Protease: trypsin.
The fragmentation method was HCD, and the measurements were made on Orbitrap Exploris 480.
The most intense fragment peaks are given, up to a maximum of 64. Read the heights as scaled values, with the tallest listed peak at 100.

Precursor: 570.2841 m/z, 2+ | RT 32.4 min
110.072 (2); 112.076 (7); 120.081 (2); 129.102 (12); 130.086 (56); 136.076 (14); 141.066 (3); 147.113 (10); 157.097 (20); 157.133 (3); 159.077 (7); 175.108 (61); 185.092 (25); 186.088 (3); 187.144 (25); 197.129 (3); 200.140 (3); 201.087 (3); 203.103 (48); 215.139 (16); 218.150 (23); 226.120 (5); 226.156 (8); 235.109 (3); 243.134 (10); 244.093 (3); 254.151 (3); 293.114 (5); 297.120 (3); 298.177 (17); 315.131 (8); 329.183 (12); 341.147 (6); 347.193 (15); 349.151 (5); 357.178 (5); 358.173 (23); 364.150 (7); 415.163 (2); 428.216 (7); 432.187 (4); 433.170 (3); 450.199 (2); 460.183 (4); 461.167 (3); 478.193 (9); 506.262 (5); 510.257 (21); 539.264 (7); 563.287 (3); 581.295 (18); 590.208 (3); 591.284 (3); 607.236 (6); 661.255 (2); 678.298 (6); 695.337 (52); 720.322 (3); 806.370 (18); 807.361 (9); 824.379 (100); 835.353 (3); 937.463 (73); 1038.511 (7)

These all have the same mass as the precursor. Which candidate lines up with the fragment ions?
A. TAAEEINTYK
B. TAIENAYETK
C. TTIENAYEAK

C. Matches (b and y ions) = 2 for A, 2 for B and 10 for C.

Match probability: 99%
Fragment annotation:
| m/z | ion |
|---|---|
| 147.113 | y1+ |
| 218.150 | y2+ |
| 347.193 | y3+ |
| 510.257 | y4+ |
| 581.295 | y5+ |
| 695.337 | y6+ |
| 824.379 | y7+ |
| 937.463 | y8+ |
| 1038.511 | y9+ |
| 203.103 | b2+ |
| 129.102 | y1-H2O+ |
| 130.086 | y1-NH3+ |
| 200.140 | y2-H2O+ |
| 329.183 | y3-H2O+ |
| 563.287 | y5-H2O+ |
| 806.370 | y7-H2O+ |
| 185.092 | b2-H2O+ |
| 298.177 | b3-H2O+ |
| 175.108 | a2+ |
| 186.088 | int. NA |
| 187.144 | int. TI-CO |
| 197.129 | int. TI-H2O |
| 201.087 | int. EA |
| 215.139 | int. TI |
| 235.109 | int. AY |
| 243.134 | int. IE |
| 244.093 | int. EN |
| 293.114 | int. YE |
| 297.120 | int. ENA-H2O |
| 315.131 | int. ENA |
| 349.151 | int. NAY |
| 357.178 | int. IEN |
| 364.150 | int. AYE |
| 428.216 | int. IENA |
| 478.193 | int. ENAY |
| 136.076 | immonium Y |